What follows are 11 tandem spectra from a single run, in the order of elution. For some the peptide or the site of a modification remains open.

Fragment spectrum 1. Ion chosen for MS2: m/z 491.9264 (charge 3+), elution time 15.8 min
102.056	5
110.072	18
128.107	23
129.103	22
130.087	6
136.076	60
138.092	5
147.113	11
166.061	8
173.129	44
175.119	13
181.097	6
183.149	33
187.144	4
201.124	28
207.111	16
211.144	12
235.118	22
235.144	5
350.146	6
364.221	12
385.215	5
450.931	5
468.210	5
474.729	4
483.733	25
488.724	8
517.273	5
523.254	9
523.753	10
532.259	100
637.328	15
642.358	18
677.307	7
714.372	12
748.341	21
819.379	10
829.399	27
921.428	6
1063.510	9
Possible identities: not identified
Precursor neutral mass: 1472.757 Da

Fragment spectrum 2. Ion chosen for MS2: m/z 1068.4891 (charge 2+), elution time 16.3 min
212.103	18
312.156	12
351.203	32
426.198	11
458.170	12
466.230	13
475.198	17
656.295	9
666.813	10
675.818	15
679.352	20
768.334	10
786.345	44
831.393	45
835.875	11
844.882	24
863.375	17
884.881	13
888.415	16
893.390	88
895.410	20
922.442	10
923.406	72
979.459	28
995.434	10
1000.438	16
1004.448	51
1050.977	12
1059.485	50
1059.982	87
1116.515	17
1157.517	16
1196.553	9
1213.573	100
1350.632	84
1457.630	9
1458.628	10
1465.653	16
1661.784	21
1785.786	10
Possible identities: unassigned
Precursor neutral mass: 2134.964 Da

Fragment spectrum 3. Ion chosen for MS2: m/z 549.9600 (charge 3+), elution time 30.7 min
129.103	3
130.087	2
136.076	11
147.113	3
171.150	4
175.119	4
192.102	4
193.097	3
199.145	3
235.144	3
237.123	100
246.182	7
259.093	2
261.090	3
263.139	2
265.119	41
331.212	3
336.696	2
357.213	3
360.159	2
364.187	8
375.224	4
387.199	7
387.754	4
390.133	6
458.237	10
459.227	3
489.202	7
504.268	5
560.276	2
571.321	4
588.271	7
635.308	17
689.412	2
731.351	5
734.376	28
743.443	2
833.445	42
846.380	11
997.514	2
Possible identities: none found
Precursor neutral mass: 1646.858 Da
Several fragments fit a peptide of similar m/z: TYVVMEEVK, charge 2, m/z 549.28; its peaks: y1 147.113, y2 246.182, b2 265.119, b3 364.187, y3 375.224, y4 504.268, y5 635.308, y6 734.376, y7 833.445

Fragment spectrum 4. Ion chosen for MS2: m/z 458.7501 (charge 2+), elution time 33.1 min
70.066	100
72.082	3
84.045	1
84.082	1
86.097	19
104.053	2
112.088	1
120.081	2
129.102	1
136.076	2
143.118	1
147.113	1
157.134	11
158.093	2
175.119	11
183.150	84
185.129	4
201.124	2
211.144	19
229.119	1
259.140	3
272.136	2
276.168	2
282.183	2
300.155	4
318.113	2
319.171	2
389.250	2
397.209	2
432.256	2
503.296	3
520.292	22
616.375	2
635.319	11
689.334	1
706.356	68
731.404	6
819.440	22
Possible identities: none found
Precursor neutral mass: 915.486 Da
Several fragments fit a peptide of similar m/z: AIDLALSGR, charge 2, m/z 458.27; its peaks: y1 175.119, b2 185.129, b3 300.155, y3 319.171, y4 432.256, y5 503.296, y6 616.375, y7 731.404

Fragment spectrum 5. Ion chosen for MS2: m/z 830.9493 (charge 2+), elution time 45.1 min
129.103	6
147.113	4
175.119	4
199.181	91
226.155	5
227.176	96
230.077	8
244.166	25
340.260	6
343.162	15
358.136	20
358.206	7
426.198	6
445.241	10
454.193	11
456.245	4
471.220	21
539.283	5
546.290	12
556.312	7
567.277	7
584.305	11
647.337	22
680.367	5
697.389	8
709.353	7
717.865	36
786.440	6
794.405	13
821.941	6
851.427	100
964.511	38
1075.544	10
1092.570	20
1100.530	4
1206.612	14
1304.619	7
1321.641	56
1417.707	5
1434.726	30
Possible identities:
1. IILNYYSYHHPLK - toss-up, 60%
2. IILNYYSYHHLPK - long shot, 10%
Precursor neutral mass: 1659.884 Da
Peaks accounted for (best match): {"y1-H2O": 129.103, "y1": 147.113, "a2": 199.181, "b2": 227.176, "b3": 340.260, "b9++": 584.305, "y11-NH3++": 709.353, "y11++": 717.865, "y6": 794.405, "p-H2O++": 821.941, "b10": 1304.619, "y10": 1321.641, "y11-NH3": 1417.707, "y11": 1434.726}

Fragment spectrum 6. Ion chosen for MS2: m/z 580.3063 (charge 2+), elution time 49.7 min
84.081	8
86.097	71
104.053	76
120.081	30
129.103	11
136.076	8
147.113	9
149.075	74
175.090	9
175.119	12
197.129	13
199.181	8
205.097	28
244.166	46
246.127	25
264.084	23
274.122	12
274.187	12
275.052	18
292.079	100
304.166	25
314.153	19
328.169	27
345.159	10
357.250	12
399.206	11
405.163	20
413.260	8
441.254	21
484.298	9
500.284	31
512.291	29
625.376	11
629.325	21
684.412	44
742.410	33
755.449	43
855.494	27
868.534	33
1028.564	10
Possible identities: no reliable match
Precursor neutral mass: 1158.598 Da

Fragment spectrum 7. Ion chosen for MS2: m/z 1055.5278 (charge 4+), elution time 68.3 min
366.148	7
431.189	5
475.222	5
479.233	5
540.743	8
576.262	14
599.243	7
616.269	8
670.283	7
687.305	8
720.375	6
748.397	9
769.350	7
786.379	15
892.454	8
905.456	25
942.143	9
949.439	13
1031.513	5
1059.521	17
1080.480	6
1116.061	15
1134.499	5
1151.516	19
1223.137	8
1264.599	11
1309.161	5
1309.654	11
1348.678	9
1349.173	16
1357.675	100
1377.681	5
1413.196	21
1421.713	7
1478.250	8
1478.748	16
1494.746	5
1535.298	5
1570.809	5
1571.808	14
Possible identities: no peptide assigned
Precursor neutral mass: 4218.082 Da

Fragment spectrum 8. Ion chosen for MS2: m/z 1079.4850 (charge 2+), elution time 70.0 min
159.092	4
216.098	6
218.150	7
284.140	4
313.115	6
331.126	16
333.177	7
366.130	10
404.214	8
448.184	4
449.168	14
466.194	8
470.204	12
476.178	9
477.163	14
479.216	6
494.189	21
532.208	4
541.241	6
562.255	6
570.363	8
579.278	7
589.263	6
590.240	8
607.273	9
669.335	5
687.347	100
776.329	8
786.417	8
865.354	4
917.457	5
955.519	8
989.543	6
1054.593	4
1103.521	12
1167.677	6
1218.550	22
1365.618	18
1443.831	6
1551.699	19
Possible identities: unknown
Precursor neutral mass: 2156.955 Da

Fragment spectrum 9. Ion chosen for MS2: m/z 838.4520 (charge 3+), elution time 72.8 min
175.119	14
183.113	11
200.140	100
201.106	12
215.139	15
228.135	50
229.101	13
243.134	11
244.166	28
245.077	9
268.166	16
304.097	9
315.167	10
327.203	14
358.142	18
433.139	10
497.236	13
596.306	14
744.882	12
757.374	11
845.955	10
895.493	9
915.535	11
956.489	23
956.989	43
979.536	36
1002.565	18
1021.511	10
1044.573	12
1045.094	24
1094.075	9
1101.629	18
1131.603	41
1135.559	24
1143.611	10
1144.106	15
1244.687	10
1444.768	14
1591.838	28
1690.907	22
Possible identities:
1. NIVNDPAVVFDDIVTNEEILKR - very likely, 90%
PTMs: none | Bonds covered: 10 of 21 | Source protein: ribonucleoside-diphosphate reductase (nrdB, A0A6L9JP65) | Taxon: Photorhabdus laumondii | Precursor neutral mass: 2512.334 Da
Peaks accounted for: {"y1": 175.119, "a2": 200.140, "internal-EI-CO": 215.139, "b2": 228.135, "internal-EI": 243.134, "internal-PAV": 268.166, "internal-VTN": 315.167, "b3": 327.203, "y14++": 845.955, "y15++": 895.493, "y17++": 979.536, "y8": 1002.565, "y19++": 1094.075, "y9": 1101.629, "y20++": 1143.611, "y20++ isotope": 1144.106, "y12": 1444.768, "y13": 1591.838, "y14": 1690.907}

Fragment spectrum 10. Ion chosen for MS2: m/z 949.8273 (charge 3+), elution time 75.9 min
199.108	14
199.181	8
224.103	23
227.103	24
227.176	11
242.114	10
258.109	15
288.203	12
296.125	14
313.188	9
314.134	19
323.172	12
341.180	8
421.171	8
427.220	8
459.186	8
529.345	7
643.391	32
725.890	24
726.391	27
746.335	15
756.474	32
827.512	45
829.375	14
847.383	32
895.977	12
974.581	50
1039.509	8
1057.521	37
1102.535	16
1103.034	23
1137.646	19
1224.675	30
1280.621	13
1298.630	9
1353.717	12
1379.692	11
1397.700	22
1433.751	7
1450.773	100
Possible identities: none found
Precursor neutral mass: 2846.460 Da

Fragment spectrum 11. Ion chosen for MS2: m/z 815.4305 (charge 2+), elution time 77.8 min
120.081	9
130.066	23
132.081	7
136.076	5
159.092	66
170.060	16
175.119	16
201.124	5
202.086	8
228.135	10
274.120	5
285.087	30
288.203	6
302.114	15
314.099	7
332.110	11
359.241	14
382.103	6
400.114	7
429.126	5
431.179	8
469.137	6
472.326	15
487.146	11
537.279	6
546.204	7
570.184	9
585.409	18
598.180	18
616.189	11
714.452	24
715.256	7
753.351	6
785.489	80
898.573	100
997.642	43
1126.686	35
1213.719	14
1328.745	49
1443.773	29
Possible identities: unidentified
Precursor neutral mass: 1628.846 Da

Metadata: This one is from Photorhabdus laumondii. Proteins were proteolysed with trypsin. Instrument for these spectra: Q Exactive.